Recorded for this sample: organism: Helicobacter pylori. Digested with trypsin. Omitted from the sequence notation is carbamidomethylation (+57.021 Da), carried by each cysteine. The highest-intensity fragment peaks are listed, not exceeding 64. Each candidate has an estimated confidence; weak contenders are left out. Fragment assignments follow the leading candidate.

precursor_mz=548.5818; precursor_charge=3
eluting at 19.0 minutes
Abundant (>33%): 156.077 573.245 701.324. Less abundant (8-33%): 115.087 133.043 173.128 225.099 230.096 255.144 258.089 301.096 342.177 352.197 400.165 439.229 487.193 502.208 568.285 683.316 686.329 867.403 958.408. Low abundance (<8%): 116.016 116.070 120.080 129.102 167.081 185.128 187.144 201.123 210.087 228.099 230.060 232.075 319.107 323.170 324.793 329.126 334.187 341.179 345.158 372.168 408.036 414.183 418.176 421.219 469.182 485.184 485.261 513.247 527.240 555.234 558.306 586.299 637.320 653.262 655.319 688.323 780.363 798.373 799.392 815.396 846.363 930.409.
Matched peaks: 156.077: y1, 255.144: y2, 342.177: y3, 502.208: y4, 573.245: y5, 686.329: y6, 846.363: y7, 352.197: b3, 439.229: b4, 586.299: b5, 701.324: b6, 798.373: b7, 958.408: b8, 555.234: y5-H2O, 334.187: b3-H2O, 421.219: b4-H2O, 568.285: b5-H2O, 683.316: b6-H2O, 780.363: b7-H2O, 527.240: b9-H2O++, 187.144: a2, 558.306: a5, 930.409: a8, 185.128: IA internal, 225.099: HS internal, 230.096: PC-CO internal, 232.075: AC internal, 258.089: PC internal, 301.096: ACS-H2O internal, 319.107: ACS internal, 345.158: CIA internal, 372.168: HSF internal, 418.176: ACSV internal, 487.193: HSFD internal, 120.080: immonium F, 133.043: immonium C(cam)
Top candidate: TIHSFDPCIACSVH [near certain, 99%]
Calculated monoisotopic mass: 1642.7232 Da
Precursor error: +0.2 ppm
Peptide ends: one end was not made by the enzyme
Residues whose order the peaks leave open: T1-H3